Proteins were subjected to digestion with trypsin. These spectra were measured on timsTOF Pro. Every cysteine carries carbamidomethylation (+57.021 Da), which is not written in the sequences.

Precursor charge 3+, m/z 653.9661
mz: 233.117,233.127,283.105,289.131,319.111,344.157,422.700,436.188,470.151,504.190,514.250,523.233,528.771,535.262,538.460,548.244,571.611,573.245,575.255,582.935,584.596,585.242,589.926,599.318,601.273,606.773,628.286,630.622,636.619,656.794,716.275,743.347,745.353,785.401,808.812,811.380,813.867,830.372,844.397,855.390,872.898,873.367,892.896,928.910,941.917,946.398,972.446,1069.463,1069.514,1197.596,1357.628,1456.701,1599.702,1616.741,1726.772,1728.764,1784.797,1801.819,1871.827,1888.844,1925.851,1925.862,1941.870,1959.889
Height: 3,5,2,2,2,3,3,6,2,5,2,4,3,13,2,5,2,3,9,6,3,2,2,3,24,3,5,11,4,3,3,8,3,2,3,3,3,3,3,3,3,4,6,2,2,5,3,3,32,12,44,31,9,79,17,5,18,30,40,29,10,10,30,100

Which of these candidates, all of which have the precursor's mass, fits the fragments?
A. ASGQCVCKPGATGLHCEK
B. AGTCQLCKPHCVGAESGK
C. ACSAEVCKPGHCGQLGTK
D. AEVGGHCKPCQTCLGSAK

Answer: A (ASGQCVCKPGATGLHCEK). How many b and y ions match? 18 for A, 1 for B, 2 for C and 1 for D.

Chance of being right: 0.99
Peaks accounted for:
* 289.131 = int. CK
* 344.157 = b4
* 422.700 = y7++
* 436.188 = y3
* 504.190 = b5
* 523.233 = b10++
* 535.262 = y10++
* 573.245 = y4
* 585.242 = b6-H2O
* 601.273 = y16+++
* 743.347 = y6
* 844.397 = y7
* 872.898 = y15++
* 873.367 = b8-H2O
* 892.896 = y16-NH3++
* 972.446 = y9
* 1069.514 = y10
* 1197.596 = y11
* 1357.628 = y12
* 1456.701 = y13
* 1599.702 = y14-NH3
* 1616.741 = y14
* 1726.772 = y15-H2O
* 1784.797 = y16-NH3
* 1801.819 = y16
* 1871.827 = y17-NH3
* 1888.844 = y17
* 1959.889 = prec